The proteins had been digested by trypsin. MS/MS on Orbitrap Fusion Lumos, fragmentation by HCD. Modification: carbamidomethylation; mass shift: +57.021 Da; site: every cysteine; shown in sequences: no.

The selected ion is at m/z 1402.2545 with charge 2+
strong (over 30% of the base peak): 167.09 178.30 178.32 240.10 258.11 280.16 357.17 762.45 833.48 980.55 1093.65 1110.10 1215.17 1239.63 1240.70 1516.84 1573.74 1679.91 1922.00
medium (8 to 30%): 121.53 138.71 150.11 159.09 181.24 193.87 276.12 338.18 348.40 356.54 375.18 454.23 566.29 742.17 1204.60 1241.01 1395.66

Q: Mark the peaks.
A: {"y2 +YR": 338.18, "y6": 762.45, "y7 +A": 833.48, "y8 +F": 980.55, "y9 +L": 1093.65, "y10 +F": 1240.70, "y12 +LY": 1516.84, "y13 +Y": 1679.91, "y15 +NQ": 1922.00, "y18 2+ +PTV": 1110.10, "y20 2+ +PI": 1215.17, "b3 +SST": 276.12, "b4 +V": 375.18, "b3-H2O": 258.11, "b4-H2O": 357.17, "b5-H2O": 454.23}

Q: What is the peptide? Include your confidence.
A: SSTVPIPTVNQYLYFLFAPTLIYR
Confidence: 0.99

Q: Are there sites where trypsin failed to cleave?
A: It has none.

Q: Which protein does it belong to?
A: Sterol O-acyltransferase 1 (SOAT1, P35610), residues 286 to 309.

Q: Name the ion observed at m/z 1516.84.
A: m/z 1516.84 is assigned as y12, that is, the last 12 residues (LYFLFAPTLIYR), charge 1+.